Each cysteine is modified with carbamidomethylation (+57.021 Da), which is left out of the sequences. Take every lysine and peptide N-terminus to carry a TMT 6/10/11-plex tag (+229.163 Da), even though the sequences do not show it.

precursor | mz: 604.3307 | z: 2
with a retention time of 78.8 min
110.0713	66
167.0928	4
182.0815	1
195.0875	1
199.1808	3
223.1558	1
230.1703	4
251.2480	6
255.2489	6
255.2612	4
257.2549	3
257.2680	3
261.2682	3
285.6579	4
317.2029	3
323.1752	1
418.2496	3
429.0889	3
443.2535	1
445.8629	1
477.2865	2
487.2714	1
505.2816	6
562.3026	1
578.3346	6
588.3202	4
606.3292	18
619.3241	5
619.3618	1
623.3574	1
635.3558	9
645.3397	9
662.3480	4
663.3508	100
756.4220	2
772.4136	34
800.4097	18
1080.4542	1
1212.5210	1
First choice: STSTGHLIY
Estimated confidence: 0.99
Modifications: only the fixed ones
Elemental formula: C51[13C]4H87N12[15N]O17
Precursor error: +1.7 ppm
Explained intensity: 84%
Cleavages seen: 7 of 8
Observed mass: 1206.647 Da
Peak identities:
182.0815,y1
317.2029,b1
418.2496,b2
505.2816,b3
606.3292,b4
663.3508,b5
800.4097,b6
487.2714,b3-H2O
588.3202,b4-H2O
645.3397,b5-H2O
477.2865,a3
578.3346,a4
635.3558,a5
772.4136,a6
167.0928,internal GH-CO
195.0875,internal GH
110.0713,H immonium
230.1703,cleaved tag

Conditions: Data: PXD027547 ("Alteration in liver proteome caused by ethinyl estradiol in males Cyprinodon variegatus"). Material from Cyprinodon variegatus was analysed. Conditions of this sample: run type: fraction series; material: liver; sex: male; TMT mix: 5 ethinyl estradiol 100 ng/L pools and 5 solvent control (DMSO) pools; time: 7 days exposure. enzyme=trypsin. Mass spectrometer: LTQ Orbitrap Elite.